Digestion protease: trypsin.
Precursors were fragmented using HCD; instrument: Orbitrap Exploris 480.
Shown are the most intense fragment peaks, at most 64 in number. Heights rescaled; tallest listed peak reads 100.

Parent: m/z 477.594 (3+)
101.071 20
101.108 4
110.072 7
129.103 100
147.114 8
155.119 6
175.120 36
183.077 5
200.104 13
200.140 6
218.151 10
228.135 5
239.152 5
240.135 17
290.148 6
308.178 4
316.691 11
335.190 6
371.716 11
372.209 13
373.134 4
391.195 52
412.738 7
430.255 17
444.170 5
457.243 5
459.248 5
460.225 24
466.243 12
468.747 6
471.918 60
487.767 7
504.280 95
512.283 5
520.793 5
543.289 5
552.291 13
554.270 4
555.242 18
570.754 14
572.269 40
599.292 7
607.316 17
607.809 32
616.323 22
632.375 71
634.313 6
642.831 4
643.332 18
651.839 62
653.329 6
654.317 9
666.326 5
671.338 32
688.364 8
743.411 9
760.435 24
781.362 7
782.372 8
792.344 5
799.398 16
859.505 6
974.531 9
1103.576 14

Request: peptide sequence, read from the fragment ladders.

With m/z 477.594 and charge 3+, the precursor has a neutral mass of 1429.760 Da.

y ladder from the C-terminus, baseline water + proton = 19.018:
y1 175.120: +156.102 = R
y2 290.148: +115.028 = D
y3 391.195: +101.047 = T
y4 504.280: +113.085 = L/I
y5 632.375: +128.095 = K
y6 760.435: +128.060 = Q
y7 859.505: +99.070 = V
y8 974.531: +115.026 = D
y9 1103.576: +129.045 = E
How far from the last y ion to MH+? 327.19 = an unresolved gap

b series (read from the N-terminus; start 1.007, a proton):
b2 200.140: +199.133 = a gap (could be A + K, in either order)
b4 457.243: +257.103 = a gap (could be A + W, or E + Q, in either order)
b5 572.269: +115.026 = D
b6 671.338: +99.069 = V
b7 799.398: +128.060 = Q

From b 200.140, y 1103.576 and the neutral mass: 128.06 = Q

The steps fix (199.133 Da)QEDVQKLTDR, where a mass stands for residues that they leave open. Any L could be I.

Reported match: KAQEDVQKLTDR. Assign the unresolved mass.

The gap of 199.133 is KA, calculated 199.132.
The whole peptide comes to 1429.753 Da, against 1429.760 measured.

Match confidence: 99%
Matched peaks: 101.071 = imm(Q), 101.108 = a1, 175.120 = y1, 200.104 = AQ internal, 200.140 = b2, 228.135 = VQ internal, 290.148 = y2, 308.178 = y5-NH3²⁺, 316.691 = y5²⁺, 371.716 = y6-H2O²⁺, 372.209 = y6-NH3²⁺, 373.134 = QED internal, 391.195 = y3, 430.255 = y7²⁺, 457.243 = b4, 471.918 = precursor-NH3³⁺, 487.767 = y8²⁺, 504.280 = y4, 512.283 = b9-NH3²⁺, 520.793 = b9²⁺, 543.289 = y9-H2O²⁺, 552.291 = y9²⁺, 555.242 = b5-NH3, 572.269 = b5, 607.316 = y10-H2O²⁺, 607.809 = y10-NH3²⁺, 616.323 = y10²⁺, 632.375 = y5, 642.831 = y11-H2O²⁺, 643.332 = y11-NH3²⁺, 651.839 = y11²⁺, 653.329 = b6-H2O, 654.317 = b6-NH3, 671.338 = b6, 743.411 = y6-NH3, 760.435 = y6, 782.372 = b7-NH3, 799.398 = b7, 859.505 = y7, 974.531 = y8, 1103.576 = y9